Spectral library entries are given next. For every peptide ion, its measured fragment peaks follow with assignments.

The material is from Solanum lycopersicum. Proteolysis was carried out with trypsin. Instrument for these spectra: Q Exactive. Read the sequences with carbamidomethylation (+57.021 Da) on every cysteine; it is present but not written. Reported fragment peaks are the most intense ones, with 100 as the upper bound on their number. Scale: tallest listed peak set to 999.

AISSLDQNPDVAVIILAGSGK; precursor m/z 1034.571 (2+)
120.08	69	?
147.11	124	y1
157.13	102	a2
185.13	244	b2
225.63	90	?
228.13	91	?
327.20	75	?
341.18	160	b4-H2O
348.19	134	y4
373.21	623	?
400.18	96	?
403.19	92	internal SSLD
419.23	158	y5
499.25	270	?
532.31	156	y6
536.27	384	?
563.24	85	?
645.39	155	y7
662.31	124	?
708.43	105	?
758.48	103	y8
857.55	101	y9
928.59	330	y10
1239.73	999	y13
1353.78	128	y14
1596.86	120	y16
Reliability: 99%